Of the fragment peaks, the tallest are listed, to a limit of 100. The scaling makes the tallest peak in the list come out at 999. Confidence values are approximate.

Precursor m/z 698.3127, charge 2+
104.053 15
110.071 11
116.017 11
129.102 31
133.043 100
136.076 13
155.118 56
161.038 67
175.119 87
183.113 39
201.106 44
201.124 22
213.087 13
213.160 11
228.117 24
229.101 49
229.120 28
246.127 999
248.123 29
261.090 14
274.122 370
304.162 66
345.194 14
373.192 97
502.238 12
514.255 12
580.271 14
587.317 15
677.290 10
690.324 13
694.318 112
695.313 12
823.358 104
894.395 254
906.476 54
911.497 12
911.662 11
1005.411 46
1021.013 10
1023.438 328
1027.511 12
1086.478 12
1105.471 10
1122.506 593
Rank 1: C[Carbamidomethyl]IVEAENFEER
Est. probability: 99%
Modifications: carbamidomethylation on C1 | Calculated monoisotopic mass: 1394.6136 Da | Mass error: -2.0 ppm | Intensity explained: 84% | Protein match: Son of sevenless homolog 2 (SOS2, Q07890) | Location: 836-846 | Precursor neutral mass: 1394.611 Da | Order taken from the database: C1-I2, F8-E9
Fragment assignments: {"a1": 133.04, "y1": 175.12, "VE-CO internal": 201.12, "IV internal": 213.16, "VE internal": 229.12, "a2": 246.13, "b2": 274.12, "y2": 304.16, "a3": 345.19, "b3": 373.19, "b4": 502.24, "y4": 580.27, "y5-NH3": 677.29, "y5": 694.32, "y6": 823.36, "y7": 894.40, "y8": 1023.44, "y9-NH3": 1105.47, "y9": 1122.51}

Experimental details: In terms of species, the sample is from Homo sapiens. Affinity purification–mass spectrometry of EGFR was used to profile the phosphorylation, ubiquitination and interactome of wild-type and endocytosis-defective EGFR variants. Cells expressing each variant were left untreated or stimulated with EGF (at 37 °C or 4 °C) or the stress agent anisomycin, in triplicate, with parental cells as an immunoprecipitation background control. Conditions of this sample: material: cells; genotype: EGFR Y998A; treatment: EGF; extract: EGFR immunoprecipitate; method: AP-MS, Q Exactive. Digestion enzyme: trypsin. MS/MS fragmentation: HCD.